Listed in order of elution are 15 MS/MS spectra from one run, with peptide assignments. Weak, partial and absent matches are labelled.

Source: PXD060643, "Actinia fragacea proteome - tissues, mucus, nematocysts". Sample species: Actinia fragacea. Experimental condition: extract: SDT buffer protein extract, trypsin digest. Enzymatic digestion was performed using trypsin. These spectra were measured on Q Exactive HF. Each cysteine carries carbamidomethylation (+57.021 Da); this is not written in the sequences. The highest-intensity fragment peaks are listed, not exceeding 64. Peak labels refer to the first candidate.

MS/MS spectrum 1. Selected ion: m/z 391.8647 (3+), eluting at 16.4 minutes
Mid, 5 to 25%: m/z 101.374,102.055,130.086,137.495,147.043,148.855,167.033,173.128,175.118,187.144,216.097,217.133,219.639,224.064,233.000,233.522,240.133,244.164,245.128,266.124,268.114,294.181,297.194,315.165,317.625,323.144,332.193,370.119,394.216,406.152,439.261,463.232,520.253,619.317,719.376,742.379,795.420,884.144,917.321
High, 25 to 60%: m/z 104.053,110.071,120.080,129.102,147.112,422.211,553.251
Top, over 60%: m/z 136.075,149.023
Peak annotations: no ion series assigned
Proposed sequence: not identified

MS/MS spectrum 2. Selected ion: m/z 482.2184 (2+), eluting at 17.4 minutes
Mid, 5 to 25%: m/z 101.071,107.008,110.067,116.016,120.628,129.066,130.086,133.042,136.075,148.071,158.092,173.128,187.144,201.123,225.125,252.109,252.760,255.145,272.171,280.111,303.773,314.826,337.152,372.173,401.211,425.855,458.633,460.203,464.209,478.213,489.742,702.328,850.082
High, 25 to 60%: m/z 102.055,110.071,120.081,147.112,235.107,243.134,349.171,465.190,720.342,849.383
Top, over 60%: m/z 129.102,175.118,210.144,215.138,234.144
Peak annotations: no ion series assigned
Proposed sequence: none found

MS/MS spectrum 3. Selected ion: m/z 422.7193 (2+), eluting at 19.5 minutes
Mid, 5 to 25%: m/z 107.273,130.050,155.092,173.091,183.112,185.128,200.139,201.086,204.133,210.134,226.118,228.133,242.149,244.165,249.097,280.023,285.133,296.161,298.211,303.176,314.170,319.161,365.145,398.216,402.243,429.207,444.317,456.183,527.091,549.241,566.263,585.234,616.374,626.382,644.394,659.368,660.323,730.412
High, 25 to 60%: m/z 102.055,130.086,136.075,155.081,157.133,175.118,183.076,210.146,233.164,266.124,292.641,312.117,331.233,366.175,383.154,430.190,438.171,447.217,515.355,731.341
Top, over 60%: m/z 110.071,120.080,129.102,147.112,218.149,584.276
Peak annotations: Imm-H 110.071 | Imm-F 120.080 | y1-H2O 129.102 | y1-NH3 130.086 | y1 147.112 | a2 157.133 | b2 185.128 | y2 204.133 | b5 2+ 292.641 | y7 2+ 366.175 | b5-H2O 566.263 | b5 584.276 | y7 731.341
Proposed sequence: LADHFGGK - tentative

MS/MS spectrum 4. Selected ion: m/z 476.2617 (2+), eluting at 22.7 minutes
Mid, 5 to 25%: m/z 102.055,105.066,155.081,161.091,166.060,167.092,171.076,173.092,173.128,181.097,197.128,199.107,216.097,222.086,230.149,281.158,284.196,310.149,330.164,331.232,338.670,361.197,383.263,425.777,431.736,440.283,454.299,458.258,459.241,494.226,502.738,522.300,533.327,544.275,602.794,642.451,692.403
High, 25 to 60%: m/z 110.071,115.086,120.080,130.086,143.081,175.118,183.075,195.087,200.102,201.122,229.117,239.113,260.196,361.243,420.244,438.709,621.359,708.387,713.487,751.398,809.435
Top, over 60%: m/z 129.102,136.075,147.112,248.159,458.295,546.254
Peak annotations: no ion series assigned
Proposed sequence: unknown

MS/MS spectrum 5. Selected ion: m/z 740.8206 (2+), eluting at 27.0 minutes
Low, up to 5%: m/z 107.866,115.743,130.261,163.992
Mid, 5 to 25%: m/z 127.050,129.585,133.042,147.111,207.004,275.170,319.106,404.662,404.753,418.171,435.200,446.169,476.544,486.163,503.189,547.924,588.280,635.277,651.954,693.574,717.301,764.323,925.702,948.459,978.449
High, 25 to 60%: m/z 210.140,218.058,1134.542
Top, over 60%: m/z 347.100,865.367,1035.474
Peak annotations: no ion series assigned
Proposed sequence: not identified

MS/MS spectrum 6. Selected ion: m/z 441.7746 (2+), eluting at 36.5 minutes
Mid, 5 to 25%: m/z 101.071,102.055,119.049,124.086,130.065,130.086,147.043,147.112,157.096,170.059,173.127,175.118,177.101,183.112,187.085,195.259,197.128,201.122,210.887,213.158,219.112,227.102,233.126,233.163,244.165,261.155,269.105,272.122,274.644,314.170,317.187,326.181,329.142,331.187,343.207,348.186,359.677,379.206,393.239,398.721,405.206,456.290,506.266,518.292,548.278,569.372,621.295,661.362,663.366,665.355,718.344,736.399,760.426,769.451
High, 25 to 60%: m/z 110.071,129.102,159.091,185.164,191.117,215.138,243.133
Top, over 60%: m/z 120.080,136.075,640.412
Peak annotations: no ion series assigned
Proposed sequence: no peptide assigned

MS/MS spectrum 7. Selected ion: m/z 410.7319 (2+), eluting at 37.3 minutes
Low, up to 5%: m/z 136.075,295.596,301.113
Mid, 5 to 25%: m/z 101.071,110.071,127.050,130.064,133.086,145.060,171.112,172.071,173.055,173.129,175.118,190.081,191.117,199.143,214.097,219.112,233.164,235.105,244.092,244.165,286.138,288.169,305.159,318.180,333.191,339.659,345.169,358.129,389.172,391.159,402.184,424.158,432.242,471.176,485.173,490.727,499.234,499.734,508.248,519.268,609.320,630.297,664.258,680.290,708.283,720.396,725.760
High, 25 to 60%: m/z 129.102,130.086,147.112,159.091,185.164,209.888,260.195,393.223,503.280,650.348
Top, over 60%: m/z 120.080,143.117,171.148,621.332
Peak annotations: Imm-F 120.080 | y1-H2O 129.102 | y1-NH3 130.086 | a2 143.117 | y1 147.112 | b2 171.112 | internal AGD 244.092 | y2 260.195 | internal GDL 286.138 | b3 318.180 | internal FAGD 391.159 | y4 432.242 | y5 503.280 | y6 650.348
Proposed sequence: GLFAGDLK - leaning

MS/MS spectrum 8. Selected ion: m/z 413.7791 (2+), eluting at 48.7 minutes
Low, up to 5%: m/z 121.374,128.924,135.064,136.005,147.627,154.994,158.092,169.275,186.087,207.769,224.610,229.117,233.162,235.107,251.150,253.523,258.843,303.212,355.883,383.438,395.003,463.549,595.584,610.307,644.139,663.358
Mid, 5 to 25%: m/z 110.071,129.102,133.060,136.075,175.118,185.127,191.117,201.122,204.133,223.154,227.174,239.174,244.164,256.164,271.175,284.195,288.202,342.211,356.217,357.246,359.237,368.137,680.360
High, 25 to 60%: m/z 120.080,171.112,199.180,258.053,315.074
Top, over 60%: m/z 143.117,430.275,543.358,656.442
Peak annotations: a2 143.117 | y1-NH3 158.092 | b2 171.112 | y1 175.118 | internal LA 185.127 | internal LL-CO 199.180 | internal LL 227.174 | internal LAA 256.164 | y2-NH3 271.175 | b3 284.195 | y2 288.202 | y3-NH3 342.211 | y3 359.237 | y4 430.275 | y5 543.358 | y6 656.442
Proposed sequence: GLLLAAIR - fairly confident
Precursor error: +0.0 ppm
Residues the ladder does not order: G1-L2

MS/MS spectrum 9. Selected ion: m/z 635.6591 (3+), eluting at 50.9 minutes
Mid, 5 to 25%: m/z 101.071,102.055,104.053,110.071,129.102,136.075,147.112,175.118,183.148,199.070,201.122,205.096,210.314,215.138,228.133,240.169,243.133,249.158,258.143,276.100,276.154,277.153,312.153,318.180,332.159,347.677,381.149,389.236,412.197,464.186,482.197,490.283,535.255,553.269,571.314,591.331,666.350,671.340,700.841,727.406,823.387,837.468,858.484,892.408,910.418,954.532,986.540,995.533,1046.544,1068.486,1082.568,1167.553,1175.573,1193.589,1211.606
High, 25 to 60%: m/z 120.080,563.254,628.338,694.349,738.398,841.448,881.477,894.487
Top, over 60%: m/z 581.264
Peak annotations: no ion series assigned
Proposed sequence: no reliable match

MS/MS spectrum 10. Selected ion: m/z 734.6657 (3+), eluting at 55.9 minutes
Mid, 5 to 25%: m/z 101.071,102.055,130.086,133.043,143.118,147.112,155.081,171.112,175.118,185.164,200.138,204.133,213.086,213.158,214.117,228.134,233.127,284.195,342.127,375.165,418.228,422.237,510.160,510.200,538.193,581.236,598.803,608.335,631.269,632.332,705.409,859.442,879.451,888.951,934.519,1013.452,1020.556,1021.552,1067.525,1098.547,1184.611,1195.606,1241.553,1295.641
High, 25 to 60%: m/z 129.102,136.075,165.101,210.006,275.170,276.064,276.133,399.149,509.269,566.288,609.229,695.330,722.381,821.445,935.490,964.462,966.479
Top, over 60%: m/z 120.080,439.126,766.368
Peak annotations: no ion series assigned
Proposed sequence: unidentified

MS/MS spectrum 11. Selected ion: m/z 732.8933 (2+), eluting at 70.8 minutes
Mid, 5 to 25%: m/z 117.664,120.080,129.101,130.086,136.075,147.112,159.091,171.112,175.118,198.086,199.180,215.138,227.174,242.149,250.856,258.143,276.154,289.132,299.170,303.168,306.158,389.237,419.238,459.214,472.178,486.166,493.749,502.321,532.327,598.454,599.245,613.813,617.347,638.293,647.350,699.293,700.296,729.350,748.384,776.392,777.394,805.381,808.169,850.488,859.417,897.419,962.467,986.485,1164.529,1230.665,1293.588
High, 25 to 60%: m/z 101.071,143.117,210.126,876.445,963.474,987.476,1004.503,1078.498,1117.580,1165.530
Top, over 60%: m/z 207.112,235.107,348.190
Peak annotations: no ion series assigned
Proposed sequence: no reliable match

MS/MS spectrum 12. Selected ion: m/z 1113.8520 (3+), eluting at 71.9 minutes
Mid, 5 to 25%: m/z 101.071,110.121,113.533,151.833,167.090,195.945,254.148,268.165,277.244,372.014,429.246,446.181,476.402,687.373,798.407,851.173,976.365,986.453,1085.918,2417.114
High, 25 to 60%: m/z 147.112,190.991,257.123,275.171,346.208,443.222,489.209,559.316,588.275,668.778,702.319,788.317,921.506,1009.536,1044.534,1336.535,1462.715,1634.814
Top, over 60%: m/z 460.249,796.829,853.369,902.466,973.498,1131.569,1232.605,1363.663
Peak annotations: Imm-Q 101.071 | y1 147.112 | internal QQ 257.123 | y2 275.171 | y3 346.208 | y4-NH3 443.222 | y4 460.249 | b4 489.209 | y5 559.316 | b5 588.275 | y6 687.373 | b6 702.319 | y7-NH3 798.407 | y8 902.466 | y9 973.498 | y10 1044.534 | y11 1131.569 | y12 1232.605 | b11 1336.535 | y13 1363.663 | y14 1462.715 | y16 1634.814
Proposed sequence: VM(ox)NQVNDEENFQQIATVMTSAASQQVNAQK - fairly confident
Precursor error: -5.0 ppm
Residues the ladder does not order: V1-Q4, D7-F11, Q12-I14, A15-T16, S23-Q24

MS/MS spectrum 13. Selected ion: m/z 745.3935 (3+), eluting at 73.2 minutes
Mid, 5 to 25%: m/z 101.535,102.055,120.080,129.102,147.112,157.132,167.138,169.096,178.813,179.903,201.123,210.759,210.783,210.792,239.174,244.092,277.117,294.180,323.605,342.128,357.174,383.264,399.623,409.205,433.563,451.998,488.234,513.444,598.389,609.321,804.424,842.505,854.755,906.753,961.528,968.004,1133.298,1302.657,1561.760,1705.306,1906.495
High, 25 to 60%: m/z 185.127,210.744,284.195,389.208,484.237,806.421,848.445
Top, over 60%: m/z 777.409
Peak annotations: Imm-E 102.055 | Imm-F 120.080 | y1-H2O 129.102 | y1 147.112 | a2 157.132 | internal AP 169.096 | b2 185.127 | internal VT 201.123 | internal NE 244.092 | b3 284.195 | y2 294.180 | internal NEL 357.174 | b4 383.264 | y7 2+ 389.208 | y3 409.205 | internal PASID 484.237 | y5 609.321 | y7 777.409 | y8 848.445 | y9 961.528
Proposed sequence: IAVVTGDFVGANELAPASIDFK - fairly confident
Precursor error: -2.0 ppm
Residues the ladder does not order: I1-A2, T5-E13, P16-A17, S18-I19

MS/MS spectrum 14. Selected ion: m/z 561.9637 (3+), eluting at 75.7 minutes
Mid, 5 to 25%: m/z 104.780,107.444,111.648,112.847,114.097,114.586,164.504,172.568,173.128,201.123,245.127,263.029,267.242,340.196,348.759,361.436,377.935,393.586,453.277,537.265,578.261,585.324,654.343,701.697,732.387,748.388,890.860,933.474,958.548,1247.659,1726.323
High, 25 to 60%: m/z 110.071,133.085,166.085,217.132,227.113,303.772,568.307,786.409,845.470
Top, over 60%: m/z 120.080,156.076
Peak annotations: no ion series assigned
Proposed sequence: no confident match

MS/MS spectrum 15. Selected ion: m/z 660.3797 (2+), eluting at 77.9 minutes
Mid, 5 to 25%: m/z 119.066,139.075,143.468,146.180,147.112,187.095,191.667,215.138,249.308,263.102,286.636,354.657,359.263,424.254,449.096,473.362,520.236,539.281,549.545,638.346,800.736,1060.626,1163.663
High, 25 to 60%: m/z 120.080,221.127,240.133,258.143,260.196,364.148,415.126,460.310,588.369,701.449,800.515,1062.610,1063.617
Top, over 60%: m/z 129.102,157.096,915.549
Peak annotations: no ion series assigned
Proposed sequence: unidentified